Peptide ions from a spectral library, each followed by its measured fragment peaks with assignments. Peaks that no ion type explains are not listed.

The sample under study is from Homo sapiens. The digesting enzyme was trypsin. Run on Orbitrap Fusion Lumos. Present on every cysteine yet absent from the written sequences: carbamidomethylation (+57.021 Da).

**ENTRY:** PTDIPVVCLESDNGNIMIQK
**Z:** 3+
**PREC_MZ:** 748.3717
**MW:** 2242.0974
#m/z;norm. int.;Annotation
314.135;999;b3
427.218;993;b4
519.292;819;y4
1119.543;670;y10
623.339;652;b6
722.405;608;b7
275.171;583;y2
388.256;551;y3
399.223;537;a4
1248.573;513;y11
258.144;439;y2-17
917.485;436;y8
882.442;404;b8
257.161;344;y2-18
1032.508;326;y9
803.434;305;y7
296.195;244;PVV internal
1102.528;238;y10-17
1231.550;237;y11-17
1211.585;219;b11
Confidence: confident

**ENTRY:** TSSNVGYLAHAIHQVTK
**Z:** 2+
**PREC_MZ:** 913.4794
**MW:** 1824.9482
#m/z;norm. int.;Annotation
1337.730;999;y12
1004.566;827;y9
612.349;605;y5
796.469;544;y7
933.530;525;y8
1117.641;505;y10
1214.619;402;b12
1280.704;377;y11
390.160;354;b4
669.365;339;y12^2
475.285;334;y4
147.113;322;y1
347.228;303;y3
Confidence: confident